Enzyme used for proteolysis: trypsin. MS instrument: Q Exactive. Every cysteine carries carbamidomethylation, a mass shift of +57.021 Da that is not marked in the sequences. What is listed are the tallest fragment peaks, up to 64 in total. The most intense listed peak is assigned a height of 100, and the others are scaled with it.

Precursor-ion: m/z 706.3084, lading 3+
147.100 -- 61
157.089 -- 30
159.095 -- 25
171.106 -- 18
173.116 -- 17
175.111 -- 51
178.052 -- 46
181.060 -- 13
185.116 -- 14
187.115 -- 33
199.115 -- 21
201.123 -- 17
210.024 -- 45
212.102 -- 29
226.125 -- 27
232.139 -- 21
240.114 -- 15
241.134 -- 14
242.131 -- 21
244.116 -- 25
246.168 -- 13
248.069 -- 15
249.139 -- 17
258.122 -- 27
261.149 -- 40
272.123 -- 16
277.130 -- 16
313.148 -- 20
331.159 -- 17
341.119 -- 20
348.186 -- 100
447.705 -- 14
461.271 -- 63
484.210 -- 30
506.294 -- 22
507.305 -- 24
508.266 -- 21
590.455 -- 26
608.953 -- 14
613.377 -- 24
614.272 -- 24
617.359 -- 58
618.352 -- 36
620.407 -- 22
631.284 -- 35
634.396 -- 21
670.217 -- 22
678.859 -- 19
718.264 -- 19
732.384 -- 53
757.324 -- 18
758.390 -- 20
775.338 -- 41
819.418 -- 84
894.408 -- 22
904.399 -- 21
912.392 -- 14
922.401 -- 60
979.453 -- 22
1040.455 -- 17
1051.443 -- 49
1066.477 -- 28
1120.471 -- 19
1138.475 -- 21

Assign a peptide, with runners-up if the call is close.
SSTAHFSGFESCSN(+0.98)GVISNK
Estimated confidence: confident, 98%

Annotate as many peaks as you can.
348.186 y3 +SNK, 461.271 y4 +I, 617.359 y6 +GV, 732.384 y7 +N(+0.98), 819.418 y8 +S, 979.453 y9 +C, 1066.477 y10 +S, 484.210 b5, 631.284 b6 +F, 775.338 b8 +SG, 922.401 b9 +F, 1051.443 b10 +E, 1138.475 b11 +S, 331.159 y3-NH3, 912.392 y17-H2O(2+), 757.324 b8-H2O, 904.399 b9-H2O, 1120.471 b11-H2O, 894.408 a9, 201.123 IS internal, 248.069 SC internal, 272.123 N(+0.98)GV internal

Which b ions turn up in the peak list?
b5, b6, b8, b9, b10 and b11.

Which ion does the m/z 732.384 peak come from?
The peak at m/z 732.384 belongs to y7, i.e. the last 7 residues (NGVISNK), charge 1+.

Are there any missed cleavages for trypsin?
Zero missed sites.